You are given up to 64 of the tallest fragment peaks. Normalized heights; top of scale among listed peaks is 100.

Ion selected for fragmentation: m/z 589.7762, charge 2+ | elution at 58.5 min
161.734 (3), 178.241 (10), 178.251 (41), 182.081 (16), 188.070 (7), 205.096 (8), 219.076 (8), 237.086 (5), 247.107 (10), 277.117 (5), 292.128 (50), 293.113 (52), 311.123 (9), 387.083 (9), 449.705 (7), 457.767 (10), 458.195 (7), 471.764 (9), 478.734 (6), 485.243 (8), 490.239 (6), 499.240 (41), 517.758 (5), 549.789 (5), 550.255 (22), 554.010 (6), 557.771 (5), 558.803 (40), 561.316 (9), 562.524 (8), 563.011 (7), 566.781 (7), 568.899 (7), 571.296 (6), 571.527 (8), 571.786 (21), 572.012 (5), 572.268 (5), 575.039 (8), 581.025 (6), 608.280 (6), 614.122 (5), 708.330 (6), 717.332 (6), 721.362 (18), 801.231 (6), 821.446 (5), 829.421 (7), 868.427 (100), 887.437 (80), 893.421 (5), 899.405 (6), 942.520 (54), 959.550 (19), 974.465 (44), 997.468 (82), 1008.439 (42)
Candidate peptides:
1) AVDGQHLFEY	99%
Formula: C54H75N13O17 | Calculated mass: 1177.5404 Da | Precursor error: -2.2 ppm | Share of listed intensity explained: 39% | Bond coverage: 7 of 9 | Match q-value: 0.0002 | Source protein: Galectin-9 (LGALS9, O00182) | Protein positions: 320-329 | Taxon: Homo sapiens | Precursor neutral mass: 1177.538 Da
Fragment annotation: 182.081 = y1+, 293.113 = y2-H2O+, 311.123 = y2+, 458.195 = y3+, 490.239 = b9-H2O++, 499.240 = b9++, 608.280 = b6+, 708.330 = y5+, 721.362 = b7+, 868.427 = b8+, 893.421 = y7+, 997.468 = b9+, 1008.439 = y8+

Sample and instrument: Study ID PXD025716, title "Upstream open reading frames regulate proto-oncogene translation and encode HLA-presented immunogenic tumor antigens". In terms of species, the sample is from Homo sapiens. Recorded for this sample: material: CD34-enriched hematopoietic progenitor cells from mobilized blood; clinical group: benign (no hematological malignancy); extract: HLA class I peptides (W6/32 immunoaffinity); method: nano-LC-MS/MS, Orbitrap Fusion Lumos, CID, positive. Protease digestion: not performed. Fragmentation: CID.